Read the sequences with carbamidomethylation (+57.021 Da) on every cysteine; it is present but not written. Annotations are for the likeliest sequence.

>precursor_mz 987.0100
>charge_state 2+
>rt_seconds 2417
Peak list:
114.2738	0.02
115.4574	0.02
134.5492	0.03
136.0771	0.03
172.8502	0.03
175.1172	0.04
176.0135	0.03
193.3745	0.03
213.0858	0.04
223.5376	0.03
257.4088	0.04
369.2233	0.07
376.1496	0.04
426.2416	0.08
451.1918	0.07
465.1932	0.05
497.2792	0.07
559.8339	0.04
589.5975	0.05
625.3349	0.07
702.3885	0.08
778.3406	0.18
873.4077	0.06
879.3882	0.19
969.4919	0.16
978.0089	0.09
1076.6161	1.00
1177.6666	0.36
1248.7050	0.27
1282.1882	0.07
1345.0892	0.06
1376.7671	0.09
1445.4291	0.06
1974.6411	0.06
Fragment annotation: y1 (175.1172) | y3 (369.2233) | y4 (426.2416) | b6-H2O (451.1918) | y5 (497.2792) | y6 (625.3349) | b9-H2O (778.3406) | b10-H2O (879.3882) | precursor-H2O^2 (978.0089) | y11 (1076.6161) | y12 (1177.6666) | y13 (1248.7050) | y14 (1376.7671)
Best candidate: GPGAGQ(deam)QQATPGALLQAGPPR
Confidence: possible
Could also be: GPGAGQQ(deam)QATPGALLQAGPPR (unlikely)
Same sequence; the site is what is uncertain.
Species: Homo sapiens
Observed mass: 1972.005 Da

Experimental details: Species sampled: Homo sapiens. Fragmentation mode: HCD.